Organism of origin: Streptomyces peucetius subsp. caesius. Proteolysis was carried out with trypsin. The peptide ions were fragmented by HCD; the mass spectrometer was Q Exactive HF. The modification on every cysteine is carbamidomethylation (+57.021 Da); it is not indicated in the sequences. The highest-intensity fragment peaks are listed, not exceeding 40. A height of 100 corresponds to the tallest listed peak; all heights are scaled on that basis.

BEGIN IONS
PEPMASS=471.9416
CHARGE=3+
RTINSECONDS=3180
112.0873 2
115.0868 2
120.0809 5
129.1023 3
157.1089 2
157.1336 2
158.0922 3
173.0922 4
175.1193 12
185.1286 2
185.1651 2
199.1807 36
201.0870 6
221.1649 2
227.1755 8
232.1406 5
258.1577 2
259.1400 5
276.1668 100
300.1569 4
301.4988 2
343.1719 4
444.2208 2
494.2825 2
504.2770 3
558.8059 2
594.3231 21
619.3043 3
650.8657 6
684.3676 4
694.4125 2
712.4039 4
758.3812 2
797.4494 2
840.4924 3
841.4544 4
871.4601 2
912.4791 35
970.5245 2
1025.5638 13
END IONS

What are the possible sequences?
1. LLAEVIRDLDTR: 99%

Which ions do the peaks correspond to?
112.0873 R-NH3 immonium, 157.1089 y1-H2O, 157.1336 internal LA-CO, 158.0922 y1-NH3, 173.0922 internal AE-CO, 175.1193 y1, 185.1286 internal LA, 199.1807 a2, 201.0870 internal AE, 227.1755 b2, 258.1577 y2-H2O, 259.1400 y2-NH3, 276.1668 y2, 300.1569 internal AEV, 494.2825 y8^2+, 504.2770 y4, 558.8059 y9^2+, 594.3231 y10^2+, 619.3043 y5, 650.8657 y11^2+, 758.3812 y6-NH3, 871.4601 y7-NH3, 970.5245 y8-NH3

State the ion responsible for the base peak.
It is y2 at m/z 276.1668: the last 2 residues (TR), charge 1+.